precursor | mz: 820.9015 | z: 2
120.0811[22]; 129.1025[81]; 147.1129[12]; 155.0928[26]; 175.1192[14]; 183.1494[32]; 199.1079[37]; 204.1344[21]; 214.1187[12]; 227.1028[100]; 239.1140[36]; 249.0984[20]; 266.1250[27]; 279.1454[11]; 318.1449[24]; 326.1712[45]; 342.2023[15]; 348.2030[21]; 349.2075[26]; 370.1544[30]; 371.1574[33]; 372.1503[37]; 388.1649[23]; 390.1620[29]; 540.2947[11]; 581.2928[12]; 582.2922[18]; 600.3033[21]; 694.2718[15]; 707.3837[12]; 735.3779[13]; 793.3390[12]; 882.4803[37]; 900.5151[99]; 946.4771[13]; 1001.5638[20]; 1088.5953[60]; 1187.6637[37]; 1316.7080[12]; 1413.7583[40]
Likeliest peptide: HQLENIIVMDEN[+0.9840]GK
Conf.: moderate
Measured neutral mass: 1639.788 Da
Marked peaks: 129.1025 y1-18 | 147.1129 y1 | 204.1344 y2 | 249.0984 b2-17 | 266.1250 b2 | 388.1649 y7-18(2+) | 694.2718 y6 | 707.3837 a6 | 735.3779 b6 | 793.3390 y7

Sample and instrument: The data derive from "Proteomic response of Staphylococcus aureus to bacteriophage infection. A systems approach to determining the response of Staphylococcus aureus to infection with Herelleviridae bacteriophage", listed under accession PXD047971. Organism(s): Staphylococcus aureus. Conditions of this sample: strain: SA191REV (sequence type 239); material: cells; medium: LB. Proteolysis: trypsin. Tandem mass spectra were obtained on Q Exactive HF.